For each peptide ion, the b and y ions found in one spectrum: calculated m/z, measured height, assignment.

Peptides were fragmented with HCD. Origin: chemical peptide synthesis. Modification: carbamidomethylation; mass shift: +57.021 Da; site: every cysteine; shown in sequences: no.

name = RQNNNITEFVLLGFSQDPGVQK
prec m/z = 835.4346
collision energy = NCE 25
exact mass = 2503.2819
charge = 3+
Product m/z,relative abundance,Ion
608.807,100,b10^2+
1062.521,73,y10
528.314,60,y5
559.273,58,b9^2+
665.349,50,b11^2+
1005.500,26,y9
858.432,26,y8
1216.607,20,b10
970.470,19,b8
750.402,18,b13^2+
1175.605,17,y11
275.171,17,y2
1329.691,17,b11
643.341,15,y6
771.400,15,y7
1117.538,15,b9
721.891,14,b12^2+
740.380,14,b6
485.739,13,b8^2+
147.113,11,y1
588.306,8,y11^2+
841.427,8,b7
1288.690,8,y12
1442.775,7,b12
1115.566,4,b20^2+
503.254,3,y9^2+
431.261,3,y4

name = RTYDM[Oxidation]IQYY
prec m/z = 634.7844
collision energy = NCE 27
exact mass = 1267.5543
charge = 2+
Product m/z,relative abundance,Ion
924.424,100,b7
345.145,51,y2
683.282,51,b5
796.366,37,b6
182.081,26,y1
342.145,21,b5^2+
1087.488,19,b8
544.247,14,b8^2+
536.246,12,b4
398.687,11,b6^2+
462.716,10,b7^2+
473.203,3,y3
421.219,2,b3
258.156,1,b2
586.287,1,y4

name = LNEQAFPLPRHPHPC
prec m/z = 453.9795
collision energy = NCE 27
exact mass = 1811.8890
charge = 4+
Product m/z,relative abundance,Ion
555.785,100,y9^2+
556.273,94,b5
276.101,72,y2
450.716,26,y7^2+
900.426,12,y7
485.235,10,b4
228.134,8,b2
629.319,8,y10^2+
179.048,7,y1
370.859,6,y9^3+
507.259,6,y8^2+
664.838,5,y11^2+
357.177,5,b3
510.213,4,y4
419.882,2,y10^3+
728.867,2,y12^2+
703.341,1,b6
413.160,1,y3
1013.510,1,y8
647.272,1,y5

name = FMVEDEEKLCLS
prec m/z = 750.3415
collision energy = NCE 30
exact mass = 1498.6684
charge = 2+
Product m/z,relative abundance,Ion
279.116,100,b2
1122.498,23,y9
1221.567,18,y10
993.456,18,y8
620.344,15,y5
378.185,14,b3
219.134,9,y2
749.386,9,y6
878.429,8,y7
1121.518,8,b9
1281.549,6,b10
379.165,5,y3
507.227,4,b4
1008.434,3,b8
622.254,3,b5
880.339,2,b7
751.297,2,b6
492.249,2,y4
1352.607,2,y11
611.287,1,y10^2+
106.050,1,y1

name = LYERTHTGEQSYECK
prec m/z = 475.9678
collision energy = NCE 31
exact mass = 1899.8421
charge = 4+
Product m/z,relative abundance,Ion
544.262,100,b9^2+
599.249,71,y4
608.291,67,b10^2+
307.143,66,y2
436.186,66,y3
686.281,35,y5
651.807,34,b11^2+
147.113,30,y1
451.230,21,b7^2+
800.405,17,b6
479.741,15,b8^2+
300.128,12,y4^2+
277.155,11,b2
585.586,9,b14^3+
405.863,8,b10^3+
400.706,6,b6^2+
406.197,6,b3
532.243,6,b13^3+
901.453,6,b7
343.644,5,y5^2+
363.177,5,b9^3+

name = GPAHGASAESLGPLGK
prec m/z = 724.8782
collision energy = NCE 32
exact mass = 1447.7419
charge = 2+
Product m/z,relative abundance,Ion
612.323,100,y13^2+
1086.579,94,y12
471.293,75,y5
204.134,71,y2
1035.485,50,b12
414.271,49,y4
363.178,38,b4
958.520,28,y10
1029.557,25,y11
671.409,22,y7
978.464,22,b11
155.081,21,b2
491.236,21,b6
420.199,19,b5
865.380,17,b10
584.377,16,y6
147.113,15,y1
1223.638,15,y13
1294.675,13,y14
871.488,13,y9
778.348,13,b9
1245.622,12,b14
317.218,10,y3
649.305,10,b8
800.451,10,y8
696.367,9,y15^2+
578.268,9,b7
518.246,6,b12^2+
1302.644,6,b15
226.119,5,b3
647.841,5,y14^2+
566.773,4,b13^2+
325.156,2,b8^2+
1132.538,2,b13
623.315,2,b14^2+
433.194,2,b10^2+

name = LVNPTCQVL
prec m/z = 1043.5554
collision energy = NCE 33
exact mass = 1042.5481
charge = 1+
Product m/z,relative abundance,Ion
327.203,100,b3
717.360,94,y6
213.160,51,b2
813.392,35,b7
519.260,27,y4
831.403,23,y7

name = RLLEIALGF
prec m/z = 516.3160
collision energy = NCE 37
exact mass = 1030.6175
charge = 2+
Product m/z,relative abundance,Ion
696.440,100,b6
166.086,68,y1
223.108,46,y2
625.403,36,b5
512.319,34,b4
809.524,28,b7
866.546,25,b8
336.192,3,y3
383.277,3,b3
348.724,1,b6^2+
270.192,1,b2
256.663,1,b4^2+